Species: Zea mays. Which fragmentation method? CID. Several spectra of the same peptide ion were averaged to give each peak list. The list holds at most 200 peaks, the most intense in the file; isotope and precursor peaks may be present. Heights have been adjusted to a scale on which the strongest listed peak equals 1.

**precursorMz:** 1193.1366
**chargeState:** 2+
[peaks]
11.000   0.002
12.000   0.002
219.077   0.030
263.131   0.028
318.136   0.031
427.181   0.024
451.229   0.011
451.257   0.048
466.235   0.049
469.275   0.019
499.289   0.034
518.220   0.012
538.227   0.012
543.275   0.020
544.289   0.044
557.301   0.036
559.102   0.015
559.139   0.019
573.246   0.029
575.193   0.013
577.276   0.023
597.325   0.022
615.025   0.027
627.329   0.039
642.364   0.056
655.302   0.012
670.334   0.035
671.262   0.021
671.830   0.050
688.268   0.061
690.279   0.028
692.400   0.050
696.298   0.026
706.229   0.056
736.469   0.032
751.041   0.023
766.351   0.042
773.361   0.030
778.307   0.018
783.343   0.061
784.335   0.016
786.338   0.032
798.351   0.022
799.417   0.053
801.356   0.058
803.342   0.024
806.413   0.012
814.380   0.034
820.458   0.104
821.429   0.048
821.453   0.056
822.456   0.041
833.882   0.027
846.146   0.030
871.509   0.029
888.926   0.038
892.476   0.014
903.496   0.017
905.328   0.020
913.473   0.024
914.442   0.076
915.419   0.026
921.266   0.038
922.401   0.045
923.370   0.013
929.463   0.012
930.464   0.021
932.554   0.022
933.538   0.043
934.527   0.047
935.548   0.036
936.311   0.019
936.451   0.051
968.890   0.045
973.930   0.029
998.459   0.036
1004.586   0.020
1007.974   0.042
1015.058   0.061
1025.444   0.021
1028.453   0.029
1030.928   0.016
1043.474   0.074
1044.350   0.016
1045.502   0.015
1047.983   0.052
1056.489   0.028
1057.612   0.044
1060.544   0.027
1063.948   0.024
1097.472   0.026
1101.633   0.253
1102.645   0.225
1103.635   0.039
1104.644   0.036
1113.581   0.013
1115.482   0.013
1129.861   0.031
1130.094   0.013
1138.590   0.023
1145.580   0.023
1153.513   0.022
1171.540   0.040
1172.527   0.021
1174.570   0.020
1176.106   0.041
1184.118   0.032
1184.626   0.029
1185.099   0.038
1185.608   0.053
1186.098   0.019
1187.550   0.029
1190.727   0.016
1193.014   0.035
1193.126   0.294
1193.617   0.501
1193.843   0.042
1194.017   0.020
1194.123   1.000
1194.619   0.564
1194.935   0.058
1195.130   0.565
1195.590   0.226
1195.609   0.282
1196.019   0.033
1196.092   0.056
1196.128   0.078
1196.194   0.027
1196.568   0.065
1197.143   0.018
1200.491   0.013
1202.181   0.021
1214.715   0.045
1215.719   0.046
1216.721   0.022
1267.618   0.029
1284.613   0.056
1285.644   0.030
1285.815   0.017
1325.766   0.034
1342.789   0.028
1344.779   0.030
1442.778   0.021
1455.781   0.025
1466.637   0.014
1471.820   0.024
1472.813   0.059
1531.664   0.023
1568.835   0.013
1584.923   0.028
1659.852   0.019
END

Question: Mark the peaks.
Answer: y3 (451.257); y5 (692.400); y6 (820.458); y7 (933.538); y8 (1004.586); y9 (1101.633); y10 (1214.715); y11 (1342.789); y12 (1471.820); y13 (1584.923); b5 (573.246); b6 (688.268); b7 (801.356); b8 (914.442); b9 (1043.474); b10 (1171.540); b11 (1284.613); y11-NH3 (1325.766); b4-H2O (427.181); b6-NH3 (671.262); b7-H2O (783.343); b7-NH3 (784.335); b9-H2O (1025.444); b10-H2O (1153.513); b11-NH3 (1267.618); a7 (773.361); precursor-H2O²⁺ (1184.118); precursor²⁺ (1193.126); y6 13C (821.453); y6 13C2 (822.456); y7 13C (934.527); y9 13C (1102.645); y9 13C2 (1103.635); y9 13C3 (1104.644); b10 13C (1172.527); precursor-H2O²⁺ 13C (1184.626); precursor²⁺ 13C (1193.617); precursor²⁺ 13C2 (1194.123); precursor²⁺ 13C3 (1194.619); y10 13C (1215.719); y10 13C2 (1216.721)

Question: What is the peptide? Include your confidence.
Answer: ELDSQDLLEQLPALQQLLYR [almost certain, 99%]